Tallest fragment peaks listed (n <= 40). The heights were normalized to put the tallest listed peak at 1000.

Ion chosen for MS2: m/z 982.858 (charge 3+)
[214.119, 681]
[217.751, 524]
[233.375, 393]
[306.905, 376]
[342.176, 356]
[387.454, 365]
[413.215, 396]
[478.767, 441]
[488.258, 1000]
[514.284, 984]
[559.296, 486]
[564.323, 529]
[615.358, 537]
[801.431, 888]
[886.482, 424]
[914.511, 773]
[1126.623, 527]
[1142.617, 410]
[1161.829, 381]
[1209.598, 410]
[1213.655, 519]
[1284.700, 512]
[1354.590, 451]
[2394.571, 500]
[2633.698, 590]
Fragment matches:
ion	m/z
b2	214.12
b4	342.18
b5	413.22
y5	488.26
y6	559.30
y9	914.51
b12	1126.62
y11	1142.62
y12	1213.66
y13	1284.70
Suggested sequence: [Carbamidomethyl]-VGAGAPVYLAAVMEYLAAEVLELAGNAAR
Estimated confidence: doubtful, 35%
Could also be: none

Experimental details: Recorded for this sample: material: dried whole insect powder. The peptides come from proteins digested with trypsin. Measurements were performed with Q Exactive HF as the instrument.